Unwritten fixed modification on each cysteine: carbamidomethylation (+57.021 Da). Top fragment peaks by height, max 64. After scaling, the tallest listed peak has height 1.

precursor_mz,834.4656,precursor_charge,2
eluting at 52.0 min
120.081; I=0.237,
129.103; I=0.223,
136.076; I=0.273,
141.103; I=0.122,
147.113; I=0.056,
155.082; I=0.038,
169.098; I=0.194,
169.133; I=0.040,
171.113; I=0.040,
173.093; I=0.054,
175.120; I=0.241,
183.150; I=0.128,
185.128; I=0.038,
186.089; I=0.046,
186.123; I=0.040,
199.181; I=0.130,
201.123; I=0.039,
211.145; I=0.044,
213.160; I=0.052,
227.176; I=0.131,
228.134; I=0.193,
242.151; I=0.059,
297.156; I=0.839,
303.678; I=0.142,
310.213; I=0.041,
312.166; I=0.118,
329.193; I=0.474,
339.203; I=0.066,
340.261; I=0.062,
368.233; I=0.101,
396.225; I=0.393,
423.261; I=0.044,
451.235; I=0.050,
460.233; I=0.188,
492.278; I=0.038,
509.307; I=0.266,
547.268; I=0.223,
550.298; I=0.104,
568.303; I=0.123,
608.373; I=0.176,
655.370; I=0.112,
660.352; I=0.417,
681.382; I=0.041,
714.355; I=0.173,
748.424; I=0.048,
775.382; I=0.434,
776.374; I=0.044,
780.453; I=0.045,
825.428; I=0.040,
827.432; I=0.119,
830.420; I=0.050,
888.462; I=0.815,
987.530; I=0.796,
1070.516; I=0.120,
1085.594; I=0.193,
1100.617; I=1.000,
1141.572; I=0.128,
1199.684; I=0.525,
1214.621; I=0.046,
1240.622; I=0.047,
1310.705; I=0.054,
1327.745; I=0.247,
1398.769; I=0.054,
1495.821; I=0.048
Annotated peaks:
ion	m/z
y1	175.120
y3	329.193
y4	460.233
y5	547.268
y6	660.352
y7	775.382
y8	888.462
y9	987.530
y10	1100.617
y11	1199.684
y12	1327.745
y13	1398.769
y14	1495.821
y14++	748.424
b2	173.093
b6	568.303
b8	780.453
y3-NH3	312.166
y12-NH3	1310.705
y12-H2O++	655.370
b2-H2O	155.082
b5-H2O	451.235
b6-H2O	550.298
a3	242.151
int(PA-CO)	141.103
int(PA)	169.098
int(LS)	201.123
int(VL)	213.160
int(QV)	228.134
int(PAQ)	297.156
int(PAQV)	396.225
int(PAQVL)	509.307
int(PAQVLV)	608.373
Ranking:
1. ATPAQVLVLDLSMPGR: 99%
Mods: none
Chemical formula: C73H126N20O22S
Calculated monoisotopic mass: 1666.9076 Da
Precursor mass error: +5.4 ppm
Bonds covered: 13 of 15
Observed mass: 1666.917 Da
Order not fixed by the main ion series: A1-T2, P14-G15

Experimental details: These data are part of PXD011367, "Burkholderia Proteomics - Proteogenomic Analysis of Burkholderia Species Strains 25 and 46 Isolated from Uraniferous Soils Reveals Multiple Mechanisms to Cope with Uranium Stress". Sample from Burkholderia sp. H5.7(2011). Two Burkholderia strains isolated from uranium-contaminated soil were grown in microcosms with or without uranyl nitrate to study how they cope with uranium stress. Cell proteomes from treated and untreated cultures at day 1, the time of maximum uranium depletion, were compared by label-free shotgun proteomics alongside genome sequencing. Proteolytic enzyme: trypsin. Recorded on Q Exactive.